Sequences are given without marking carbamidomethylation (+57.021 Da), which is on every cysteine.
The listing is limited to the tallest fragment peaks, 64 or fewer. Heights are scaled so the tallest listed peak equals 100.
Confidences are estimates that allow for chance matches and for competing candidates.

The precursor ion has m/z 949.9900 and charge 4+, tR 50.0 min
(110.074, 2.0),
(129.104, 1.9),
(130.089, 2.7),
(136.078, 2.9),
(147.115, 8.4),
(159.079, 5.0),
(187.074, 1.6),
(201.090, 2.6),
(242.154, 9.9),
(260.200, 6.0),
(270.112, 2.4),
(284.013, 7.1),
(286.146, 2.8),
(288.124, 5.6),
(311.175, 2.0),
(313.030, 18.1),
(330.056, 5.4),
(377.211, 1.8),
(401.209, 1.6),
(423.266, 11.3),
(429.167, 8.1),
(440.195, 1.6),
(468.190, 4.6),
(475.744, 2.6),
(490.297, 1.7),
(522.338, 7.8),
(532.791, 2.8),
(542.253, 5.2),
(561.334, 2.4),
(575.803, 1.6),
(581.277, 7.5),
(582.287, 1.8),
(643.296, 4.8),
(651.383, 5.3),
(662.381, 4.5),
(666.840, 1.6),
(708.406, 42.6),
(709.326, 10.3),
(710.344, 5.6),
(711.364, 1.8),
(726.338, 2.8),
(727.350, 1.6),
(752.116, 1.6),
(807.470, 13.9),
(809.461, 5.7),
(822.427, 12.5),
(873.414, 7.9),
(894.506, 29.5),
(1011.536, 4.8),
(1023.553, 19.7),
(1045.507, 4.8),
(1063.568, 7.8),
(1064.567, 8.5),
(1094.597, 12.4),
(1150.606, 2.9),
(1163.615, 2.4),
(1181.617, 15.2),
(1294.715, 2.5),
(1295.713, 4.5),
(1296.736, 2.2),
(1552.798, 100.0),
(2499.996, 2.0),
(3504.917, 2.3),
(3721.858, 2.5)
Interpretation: RILPDGTVDGTRDRSDQHIQLQLSAESVGEVYIK selected as M+1
ID confidence: 40%
Could also be: RILPDGTVDGTRDRSDQHIQ[+0.9840]LQLSAESVGEVYIK (20%); RILPDGTVDGTRDRSDQ[+0.9840]HIQLQLSAESVGEVYIK (20%); RILPDGTVDGTRDRSDQHIQLQ[+0.9840]LSAESVGEVYIK (10%)
Protein: Fibroblast growth factor 1 (FGF1, P05230) | Residues: 39-72
Fragment matches under the best match:
ion	m/z
immonium H	110.074
y1-H2O	129.104
y1-NH3	130.089
immonium Y	136.078
y1	147.115
int GT	159.079
int GE	187.074
int AE	201.090
int IQ	242.154
y2	260.200
int PDG	270.112
int VGE	286.146
int SAE	288.124
int LSAE	401.209
y3	423.266
int SDQH	468.190
y4	522.338
y5	651.383
y6	708.406
y7	807.470
y8	894.506
y9	1023.553
y10	1094.597
y11-H2O	1163.615
y11	1181.617
y12	1294.715
y12 iso1	1295.713

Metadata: Species: Homo sapiens. Peptides were fragmented with HCD.